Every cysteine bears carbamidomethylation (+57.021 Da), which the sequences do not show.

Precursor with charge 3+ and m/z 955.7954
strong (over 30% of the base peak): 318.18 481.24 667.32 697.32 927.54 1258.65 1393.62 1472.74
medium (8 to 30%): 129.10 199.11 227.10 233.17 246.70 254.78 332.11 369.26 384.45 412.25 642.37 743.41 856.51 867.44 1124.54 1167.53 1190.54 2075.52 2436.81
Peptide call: RLVCLTLATDDVDPEGNESIWYNGK (firm, 99%)
Modified residues: only the fixed ones; Bond coverage: 12 of 24; Protein match: Dimethylglycine dehydrogenase, mitochondrial (DMGDH, Q9UI17); Protein positions: 771-795; Taxon: Homo sapiens
Annotated peaks: 129.10 (y1-H2O), 199.11 (internal-PE-CO), 227.10 (internal-PE), 318.18 (y3), 332.11 (internal-TDD), 369.26 (b3), 481.24 (y4), 642.37 (b5), 667.32 (y5), 697.32 (y12 2+), 743.41 (b6), 856.51 (b7), 867.44 (y7), 927.54 (b8), 1167.53 (y10), 1258.65 (b11), 1393.62 (y12), 1472.74 (b13)

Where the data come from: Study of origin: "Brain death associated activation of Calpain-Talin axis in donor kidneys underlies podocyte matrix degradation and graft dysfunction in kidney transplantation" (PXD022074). Sampled organism(s): Homo sapiens. Proteolysis: trypsin. MS/MS acquired on Q Exactive HF.